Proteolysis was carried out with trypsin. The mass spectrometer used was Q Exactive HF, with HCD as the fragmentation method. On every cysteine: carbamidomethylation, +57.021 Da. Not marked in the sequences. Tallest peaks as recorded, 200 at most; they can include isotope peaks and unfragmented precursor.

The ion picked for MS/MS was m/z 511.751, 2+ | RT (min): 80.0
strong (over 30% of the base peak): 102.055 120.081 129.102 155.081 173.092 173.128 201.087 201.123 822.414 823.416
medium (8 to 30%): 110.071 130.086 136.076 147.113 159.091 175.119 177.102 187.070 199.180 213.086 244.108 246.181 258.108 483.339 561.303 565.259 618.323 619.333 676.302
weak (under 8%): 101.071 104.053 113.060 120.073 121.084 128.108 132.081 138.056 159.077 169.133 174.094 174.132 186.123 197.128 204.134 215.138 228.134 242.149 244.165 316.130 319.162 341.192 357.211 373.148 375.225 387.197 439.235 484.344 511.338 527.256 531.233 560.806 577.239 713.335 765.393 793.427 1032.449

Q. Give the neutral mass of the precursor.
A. Take the m/z, subtract 1.00728, multiply what remains by 2, and you get 1021.487 Da.

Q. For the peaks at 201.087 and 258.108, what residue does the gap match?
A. A gap of 57.021 fits glycine (G), residue mass 57.021.

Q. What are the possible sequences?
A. AEGFGWEVK (very high)

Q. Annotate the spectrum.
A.
  173.09 a(2)
  120.08 imm F
  201.09 b(2)
  822.41 y(7)
  129.10 y(1)-H2O
  102.06 imm E
  823.42 y(7) isotope
  618.32 y(5)
  147.11 y(1)
  159.09 imm W
  246.18 y(2)
  130.09 y(1)-NH3
  187.07 int EG
  258.11 b(3)
  244.11 int GW
  561.30 y(4)
  357.21 y(3)-H2O
  765.39 y(6)
  373.15 int GWE
  375.23 y(3)
  121.08 imm F isotope
  159.08 int EG-CO
  174.09 a(2) isotope
  316.13 int WE

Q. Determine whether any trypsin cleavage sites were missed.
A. There are none.

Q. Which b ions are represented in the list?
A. b2 and b3.